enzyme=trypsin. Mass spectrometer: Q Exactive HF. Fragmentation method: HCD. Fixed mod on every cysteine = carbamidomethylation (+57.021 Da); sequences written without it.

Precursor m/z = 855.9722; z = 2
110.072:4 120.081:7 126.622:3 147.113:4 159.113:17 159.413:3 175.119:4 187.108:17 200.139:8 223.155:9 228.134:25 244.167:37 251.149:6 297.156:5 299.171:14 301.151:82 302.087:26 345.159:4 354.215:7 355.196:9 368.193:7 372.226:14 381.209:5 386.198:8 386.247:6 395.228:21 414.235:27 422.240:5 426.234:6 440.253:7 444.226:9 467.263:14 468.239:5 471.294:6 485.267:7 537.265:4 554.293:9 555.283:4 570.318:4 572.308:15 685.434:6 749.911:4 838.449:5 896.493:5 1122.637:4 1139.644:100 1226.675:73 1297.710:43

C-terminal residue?
Lysine, i.e. K.

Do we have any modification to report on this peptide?
No, none to report.

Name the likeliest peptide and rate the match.
SVNLASPSNGVTIVQPK (0.99)

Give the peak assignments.
147.113 [y1 +K], 244.167 [y2 +P], 372.226 [y3 +Q], 471.294 [y4 +V], 685.434 [y6 +TI], 1139.644 [y11], 570.318 [y11²⁺], 1226.675 [y12 +S], 1297.710 [y13 +A], 187.108 [b2 +SV], 301.151 [b3 +N], 414.235 [b4 +L], 485.267 [b5 +A], 572.308 [b6 +S], 354.215 [y3-H2O], 355.196 [y3-NH3], 467.263 [b5-H2O], 554.293 [b6-H2O], 555.283 [b6-NH3], 159.113 [a2], 200.139 [int(NL-CO)], 228.134 [int(NL)], 299.171 [int(NLA)]

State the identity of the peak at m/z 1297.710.
mz=1297.710; ion=y13; description=the last 13 residues (ASPSNGVTIVQPK), charge 1+

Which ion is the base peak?
The ion observed at m/z 1139.644 is y11. It represents the last 11 residues (PSNGVTIVQPK), charge 1+.

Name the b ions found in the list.
b2, b3, b4, b5 and b6.